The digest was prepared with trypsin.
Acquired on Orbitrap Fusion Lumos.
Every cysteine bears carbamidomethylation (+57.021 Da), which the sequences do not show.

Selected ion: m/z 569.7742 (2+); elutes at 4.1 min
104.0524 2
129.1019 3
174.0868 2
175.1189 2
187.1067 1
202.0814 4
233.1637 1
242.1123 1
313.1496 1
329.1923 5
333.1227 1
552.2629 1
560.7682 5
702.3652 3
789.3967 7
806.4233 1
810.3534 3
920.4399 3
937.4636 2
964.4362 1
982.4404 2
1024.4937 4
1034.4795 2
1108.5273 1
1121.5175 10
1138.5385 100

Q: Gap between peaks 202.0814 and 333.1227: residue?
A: The gap amounts to 131.0413; the matching residue is methionine (M) at residue mass 131.0405.

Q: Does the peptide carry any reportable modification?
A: Modifications to report: none.

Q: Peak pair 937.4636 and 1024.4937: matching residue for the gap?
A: The peaks are 87.0301 apart, matching serine (S) with residue mass 87.0320.

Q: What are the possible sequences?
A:
#1 NSMSSFRPGR - high

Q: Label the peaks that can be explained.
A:
- 104.05: imm M
- 174.09: a2
- 175.12: y1
- 202.08: b2
- 329.19: y3
- 333.12: b3
- 560.77: p-H2O 2+
- 702.37: y6-NH3
- 789.40: y7-NH3
- 806.42: y7
- 810.35: b7
- 920.44: y8-NH3
- 937.46: y8
- 964.44: b9
- 1024.49: y9
- 1138.54: p

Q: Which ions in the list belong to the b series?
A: b2, b3, b7 and b9.

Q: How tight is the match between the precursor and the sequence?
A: The m/z should be 569.7747 in theory, so the error is -0.9 ppm.